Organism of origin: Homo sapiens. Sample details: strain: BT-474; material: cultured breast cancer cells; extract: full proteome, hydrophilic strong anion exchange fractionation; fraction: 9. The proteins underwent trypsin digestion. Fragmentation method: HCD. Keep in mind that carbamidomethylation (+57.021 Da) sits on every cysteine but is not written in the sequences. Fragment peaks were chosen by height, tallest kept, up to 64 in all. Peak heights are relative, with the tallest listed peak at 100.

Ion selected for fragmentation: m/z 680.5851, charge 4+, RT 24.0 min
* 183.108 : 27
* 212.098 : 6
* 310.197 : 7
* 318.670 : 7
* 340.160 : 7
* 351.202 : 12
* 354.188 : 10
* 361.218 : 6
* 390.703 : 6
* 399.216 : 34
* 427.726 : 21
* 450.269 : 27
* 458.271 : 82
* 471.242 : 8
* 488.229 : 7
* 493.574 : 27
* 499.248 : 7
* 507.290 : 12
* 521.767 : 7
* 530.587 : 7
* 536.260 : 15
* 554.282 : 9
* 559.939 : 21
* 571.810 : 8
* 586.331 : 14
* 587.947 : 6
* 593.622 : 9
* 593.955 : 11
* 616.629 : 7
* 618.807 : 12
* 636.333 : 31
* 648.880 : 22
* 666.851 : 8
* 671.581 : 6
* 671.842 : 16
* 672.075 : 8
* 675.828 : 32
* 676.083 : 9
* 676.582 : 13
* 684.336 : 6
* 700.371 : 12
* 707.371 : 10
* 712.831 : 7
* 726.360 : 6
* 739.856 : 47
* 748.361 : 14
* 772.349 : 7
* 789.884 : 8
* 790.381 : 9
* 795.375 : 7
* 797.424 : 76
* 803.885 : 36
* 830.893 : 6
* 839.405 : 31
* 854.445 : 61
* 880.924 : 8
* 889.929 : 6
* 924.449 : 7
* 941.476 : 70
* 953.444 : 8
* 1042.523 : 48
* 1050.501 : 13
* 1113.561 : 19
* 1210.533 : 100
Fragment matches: 340.160 is internal-PNQ | 361.218 is y3+ | 390.703 is y7-NH3++ | 399.216 is y7++ | 427.726 is y8++ | 458.271 is y4+ | 471.242 is y9++ | 521.767 is y10++ | 586.331 is y5+ | 700.371 is y6+ | 797.424 is y7+ | 854.445 is y8+ | 924.449 is y9-NH3+ | 941.476 is y9+ | 1042.523 is y10+ | 1113.561 is y11+
Best match: [+42.0106]-PAPAVGEAEDKENQQATSGPNQPSVR (fairly confident, 90%)
Modifications: acetylation on the N-terminus; Formula: C112H179N35O44; Monoisotopic mass: 2718.2845 Da; Mass error: +9.8 ppm; Bond coverage: 9 of 25; Precursor neutral mass: 2718.311 Da; Stretches of unproven order: P1-Q15, S24-R26